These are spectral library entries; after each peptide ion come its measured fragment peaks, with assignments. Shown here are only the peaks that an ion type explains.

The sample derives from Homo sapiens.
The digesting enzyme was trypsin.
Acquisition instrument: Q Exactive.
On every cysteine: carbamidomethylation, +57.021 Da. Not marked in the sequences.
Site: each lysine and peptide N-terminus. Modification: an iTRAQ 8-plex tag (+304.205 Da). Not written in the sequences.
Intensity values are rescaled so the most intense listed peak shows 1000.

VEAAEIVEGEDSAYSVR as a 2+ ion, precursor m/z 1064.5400
-----
1. 136.076/190 "imm. Y"
2. 158.092/100 "y_1-NH3"
3. 175.119/443 "y_1"
4. 376.287/253 "a_1"
5. 404.277/1000 "b_1"
6. 505.329/127 "a_2"
7. 533.320/556 "b_2"
8. 595.320/70 "y_5"
9. 604.356/419 "b_3"
10. 675.396/278 "b_4"
11. 682.352/763 "y_6"
12. 797.377/125 "y_7"
13. 804.438/450 "b_5"
14. 917.519/264 "b_6"
15. 983.441/311 "y_9"
16. 1016.581/123 "b_7"
17. 1055.527/64 "precursor-H2O²⁺"
18. 1112.481/161 "y_10"
19. 1211.562/193 "y_11"
20. 1324.641/168 "y_12"
21. 1453.690/101 "y_13"
22. 1524.706/102 "y_14"
23. 1595.747/172 "y_15"
24. 1724.809/181 "y_16"
-----
Posterior probability: 0.99

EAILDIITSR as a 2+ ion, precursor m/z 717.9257
-----
1. 102.055/39 "imm. E"
2. 112.087/42 "imm. R-NH3"
3. 158.092/125 "y_1-NH3"
4. 175.119/356 "y_1"
5. 189.087/48 "internal TS"
6. 201.123/46 "internal LD-CO"
7. 227.176/41 "internal IL"
8. 229.118/58 "internal LD"
9. 245.124/84 "y_2-NH3"
10. 262.152/64 "y_2"
11. 305.209/78 "intact tag"
12. 342.203/141 "internal ILD"
13. 346.171/117 "y_3-NH3"
14. 363.198/87 "y_3"
15. 406.258/75 "a_1"
16. 413.240/69 "internal AILD"
17. 434.252/615 "b_1"
18. 476.282/79 "y_4"
19. 477.294/65 "a_2"
20. 505.289/376 "b_2"
21. 571.358/65 "y_5-H2O"
22. 589.367/1000 "y_5"
23. 618.373/255 "b_3"
24. 704.392/159 "y_6"
25. 731.455/86 "b_4"
26. 817.478/222 "y_7"
27. 846.484/425 "b_5"
28. 930.564/177 "y_8"
29. 959.569/100 "b_6"
30. 1001.601/436 "y_9"
-----
Posterior probability: 0.99

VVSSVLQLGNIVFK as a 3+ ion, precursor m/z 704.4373
-----
1. 101.071/155 "imm. Q"
2. 171.113/64 "internal LG"
3. 172.072/151 "internal GN"
4. 214.155/64 "internal LQ-CO"
5. 242.150/412 "internal LQ"
6. 285.155/255 "internal LGN"
7. 305.208/196 "intact tag"
8. 376.281/65 "a_1"
9. 404.277/702 "b_1"
10. 451.315/829 "y_1"
11. 503.347/435 "b_2"
12. 572.368/88 "b_3-H2O"
13. 590.379/145 "b_3"
14. 598.383/1000 "y_2"
15. 659.398/510 "b_4-H2O"
16. 677.410/473 "b_4"
17. 697.450/770 "y_3"
18. 748.482/87 "a_5"
19. 758.468/456 "b_5-H2O"
20. 776.477/890 "b_5"
21. 810.541/89 "y_4"
22. 889.561/436 "b_6"
23. 981.596/158 "y_6"
24. 1017.620/458 "b_7"
-----
Posterior probability: 0.99